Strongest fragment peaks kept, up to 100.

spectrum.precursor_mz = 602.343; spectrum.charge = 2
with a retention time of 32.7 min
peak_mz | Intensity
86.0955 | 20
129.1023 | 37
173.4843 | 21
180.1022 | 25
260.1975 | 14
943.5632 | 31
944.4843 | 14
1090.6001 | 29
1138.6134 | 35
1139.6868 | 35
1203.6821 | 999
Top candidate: IM[Oxidation]NQEKLAKL
How sure: 90%
Modifications: oxidation on M2
Chemical formula: C52H94N14O16S
Calculated mass: 1202.6693 Da
Intensity explained: 88%
Backbone bonds with an ion: 3 of 9
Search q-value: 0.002
Source protein: Transcription factor BTF3 (BTF3, P20290)
Location: 49-58
Species: Homo sapiens
Observed mass: 1202.671 Da
Order taken from the database: N3-A8, K9-L10
Assignments: 86.10 = L/I immonium, 260.20 = y2+, 943.56 = y8+, 944.48 = b8+, 1090.60 = y9+, 1203.68 = precursor+

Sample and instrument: This one is from Homo sapiens. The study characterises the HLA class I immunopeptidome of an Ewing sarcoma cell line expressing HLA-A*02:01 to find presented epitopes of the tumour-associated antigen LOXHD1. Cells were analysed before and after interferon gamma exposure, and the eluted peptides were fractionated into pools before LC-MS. Sample details: run type: fraction series; strain: SK-N-MC expressing HLA-A*02:01; material: cells; health: Ewing sarcoma; treatment: untreated; extract: HLA class I peptides (bb7.2 immunoprecipitation); fraction: 8. No enzymatic digestion preceded the measurement of these peptides. Instrument: Orbitrap Fusion.